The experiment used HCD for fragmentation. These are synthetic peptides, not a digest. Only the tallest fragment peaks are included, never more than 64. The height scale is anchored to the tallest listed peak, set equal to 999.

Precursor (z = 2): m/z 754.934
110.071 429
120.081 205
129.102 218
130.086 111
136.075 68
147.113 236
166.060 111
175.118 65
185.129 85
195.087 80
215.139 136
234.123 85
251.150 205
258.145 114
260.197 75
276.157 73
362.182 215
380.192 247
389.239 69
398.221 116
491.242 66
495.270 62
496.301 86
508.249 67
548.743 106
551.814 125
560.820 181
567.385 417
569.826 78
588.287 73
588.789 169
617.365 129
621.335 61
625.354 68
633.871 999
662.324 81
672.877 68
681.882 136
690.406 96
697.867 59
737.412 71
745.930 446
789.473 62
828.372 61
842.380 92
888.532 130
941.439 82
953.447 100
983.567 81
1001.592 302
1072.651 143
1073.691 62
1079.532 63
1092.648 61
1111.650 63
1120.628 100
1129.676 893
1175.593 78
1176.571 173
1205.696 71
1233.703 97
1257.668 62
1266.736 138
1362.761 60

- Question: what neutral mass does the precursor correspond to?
  1507.853 Da [(m/z − 1.00728) × 2].

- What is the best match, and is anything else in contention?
  EIHGAIVRMLLEK, confident, 99%

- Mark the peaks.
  [(633.871, "y11++"), (1129.676, "y10"), (745.930, "precursor-H2O++"), (110.071, "imm H"), (380.192, "b3"), (147.113, "y1"), (129.102, "y1-H2O"), (362.182, "b3-H2O"), (251.150, "internal-IH"), (560.820, "b10++"), (1072.651, "y9"), (1266.736, "y11"), (215.139, "a2"), (681.882, "b12++"), (888.532, "y7"), (617.365, "b11++"), (551.814, "b10-H2O++"), (258.145, "y2-H2O"), (130.086, "y1-NH3"), (1120.628, "b10"), (1233.703, "b11"), (690.406, "y12++"), (185.129, "internal-AI"), (195.087, "internal-HG"), (276.157, "y2"), (389.239, "y3"), (625.354, "y11-NH3++"), (672.877, "b12-H2O++"), (508.249, "b5"), (1111.650, "y10-H2O"), (789.473, "y6"), (495.270, "b9-H2O++"), (621.335, "b6"), (1362.761, "b12")]

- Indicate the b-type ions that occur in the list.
  b3, b5, b6, b10, b11 and b12.

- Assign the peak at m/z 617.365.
  m/z 617.365 = b11++; the first 11 residues (EIHGAIVRMLL), charge 2+.

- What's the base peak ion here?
  The ion y11++ gives the peak at m/z 633.871; it corresponds to the last 11 residues (HGAIVRMLLEK), charge 2+.